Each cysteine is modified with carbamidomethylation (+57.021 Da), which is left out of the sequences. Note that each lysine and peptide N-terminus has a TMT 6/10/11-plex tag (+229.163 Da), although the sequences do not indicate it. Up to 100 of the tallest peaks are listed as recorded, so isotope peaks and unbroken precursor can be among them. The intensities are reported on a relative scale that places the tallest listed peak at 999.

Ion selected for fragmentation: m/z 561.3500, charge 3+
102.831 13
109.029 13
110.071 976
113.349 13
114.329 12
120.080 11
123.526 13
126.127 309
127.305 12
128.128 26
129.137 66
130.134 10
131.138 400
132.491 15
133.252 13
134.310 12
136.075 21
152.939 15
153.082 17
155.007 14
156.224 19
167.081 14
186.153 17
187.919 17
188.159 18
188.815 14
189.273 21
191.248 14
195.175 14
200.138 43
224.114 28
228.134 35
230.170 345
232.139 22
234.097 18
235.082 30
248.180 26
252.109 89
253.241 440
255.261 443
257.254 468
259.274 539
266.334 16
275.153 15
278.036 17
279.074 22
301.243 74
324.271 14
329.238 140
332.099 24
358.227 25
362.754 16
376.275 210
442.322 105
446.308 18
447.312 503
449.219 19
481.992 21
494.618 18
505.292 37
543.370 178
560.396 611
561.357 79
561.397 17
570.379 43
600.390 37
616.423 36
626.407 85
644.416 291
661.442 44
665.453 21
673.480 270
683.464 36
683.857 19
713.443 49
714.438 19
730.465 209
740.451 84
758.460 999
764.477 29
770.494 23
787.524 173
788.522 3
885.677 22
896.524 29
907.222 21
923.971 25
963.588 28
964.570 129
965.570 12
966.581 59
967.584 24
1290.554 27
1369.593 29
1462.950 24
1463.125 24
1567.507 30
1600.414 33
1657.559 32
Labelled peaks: b5 = 758.46; imm H = 110.07; y2 = 447.31; reporter ion = 131.14; intact tag = 230.17; reporter ion = 126.13; b4 = 644.42; y4 = 673.48; y1 = 376.28; a5 = 730.47; b3 = 543.37; y5 = 787.52; b1 = 329.24; b2 = 442.32; int(NH) = 252.11; b4-H2O = 626.41; b5-H2O = 740.45; a1 = 301.24; reporter ion = 129.14; int(NI-CO) = 200.14; a4 = 616.42; int(NI) = 228.13; int(NH-CO) = 224.11; reporter ion = 128.13; y5-NH3 = 770.49; reporter ion = 130.13; y5 isotope = 788.52
First choice: VLTTNHNIIAK (almost certain)
Modifications: only the fixed ones
Mass error: -0.6 ppm
Explained intensity: 58%
Bond coverage: 9 of 10
Protein match: Lupus La protein (MGAL_10B084019, A0A8B6G660)
Protein positions: 101-111
Organism: Mytilus galloprovincialis
Observed mass: 1681.028 Da
Stretches of unproven order: none

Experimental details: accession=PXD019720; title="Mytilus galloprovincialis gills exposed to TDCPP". The specimen is from Mytilus galloprovincialis. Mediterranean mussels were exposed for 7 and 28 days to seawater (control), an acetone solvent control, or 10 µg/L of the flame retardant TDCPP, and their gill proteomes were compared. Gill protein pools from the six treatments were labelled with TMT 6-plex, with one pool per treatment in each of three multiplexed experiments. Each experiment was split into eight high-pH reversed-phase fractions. For digestion, trypsin was used. Measured on LTQ Orbitrap Elite.